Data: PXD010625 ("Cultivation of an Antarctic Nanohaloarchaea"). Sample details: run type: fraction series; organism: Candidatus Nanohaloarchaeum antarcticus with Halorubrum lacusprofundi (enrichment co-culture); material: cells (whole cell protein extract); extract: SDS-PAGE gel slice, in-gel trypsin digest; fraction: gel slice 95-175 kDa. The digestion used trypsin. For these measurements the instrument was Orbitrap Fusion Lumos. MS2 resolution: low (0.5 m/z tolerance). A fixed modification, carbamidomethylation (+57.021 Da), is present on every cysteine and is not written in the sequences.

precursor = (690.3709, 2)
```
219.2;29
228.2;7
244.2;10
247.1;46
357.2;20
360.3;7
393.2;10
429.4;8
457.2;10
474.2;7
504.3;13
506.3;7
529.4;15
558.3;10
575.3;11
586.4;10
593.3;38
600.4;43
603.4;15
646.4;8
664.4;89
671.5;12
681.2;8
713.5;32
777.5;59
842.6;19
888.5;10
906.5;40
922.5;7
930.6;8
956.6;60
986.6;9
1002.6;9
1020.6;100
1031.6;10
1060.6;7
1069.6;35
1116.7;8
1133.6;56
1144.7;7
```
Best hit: VFINEIASLAM[Oxidation]R
ID confidence: secure
Bonds covered: 8 of 11
Fragment annotation: 1020.6 (y9) | 664.4 (y6) | 777.5 (y7) | 1133.6 (y10) | 247.1 (b2) | 906.5 (y8) | 593.3 (y5) | 219.2 (a2) | 603.4 (b5) | 575.3 (y5-H2O or a5) | 393.2 (y3) | 586.4 (b5-NH3) | 558.3 (y10-H2O 2+) | 888.5 (y8-H2O) | 457.2 (b4-NH3) | 1002.6 (y9-H2O) | 646.4 (y6-H2O) | 1116.7 (y10-NH3) | 681.2 (prec-H2O 2+) | 506.3 (y4) | 360.3 (b3) | 474.2 (b4)